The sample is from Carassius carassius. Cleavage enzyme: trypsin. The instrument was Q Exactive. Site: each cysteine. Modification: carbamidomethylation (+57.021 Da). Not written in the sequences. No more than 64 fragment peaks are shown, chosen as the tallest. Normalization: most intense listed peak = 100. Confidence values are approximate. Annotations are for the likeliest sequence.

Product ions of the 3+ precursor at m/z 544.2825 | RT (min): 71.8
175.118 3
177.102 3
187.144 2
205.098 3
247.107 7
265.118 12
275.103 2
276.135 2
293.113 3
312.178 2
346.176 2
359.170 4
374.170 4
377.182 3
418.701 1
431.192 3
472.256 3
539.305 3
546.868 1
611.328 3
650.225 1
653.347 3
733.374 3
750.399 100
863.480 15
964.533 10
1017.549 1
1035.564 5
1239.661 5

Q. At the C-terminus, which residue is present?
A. It is arginine (R).

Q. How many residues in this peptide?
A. Residue count: 14.

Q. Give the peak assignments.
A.
y1: 175.12
GF-CO internal: 177.10
GF internal: 205.10
a2: 265.12
b2-H2O: 275.10
GFA internal: 276.14
b2: 293.11
y2: 312.18
b3-H2O: 374.17
GFAT internal: 377.18
b4-H2O: 431.19
y4: 539.31
y11-H2O²⁺: 611.33
y5: 653.35
y6-NH3: 733.37
y6: 750.40
y7: 863.48
y8: 964.53
y9-H2O: 1017.55
y9: 1035.56
y11: 1239.66

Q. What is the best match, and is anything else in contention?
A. EYVGFATLPNQVHR
Confidence: very high

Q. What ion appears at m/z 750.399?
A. m/z 750.399 = y6; the last 6 residues (PNQVHR), charge 1+.

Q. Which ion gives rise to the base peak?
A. Peak m/z 750.399 -> y6: the last 6 residues (PNQVHR), charge 1+.

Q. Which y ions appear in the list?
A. y1, y2, y4, y5, y6, y7, y8, y9 and y11.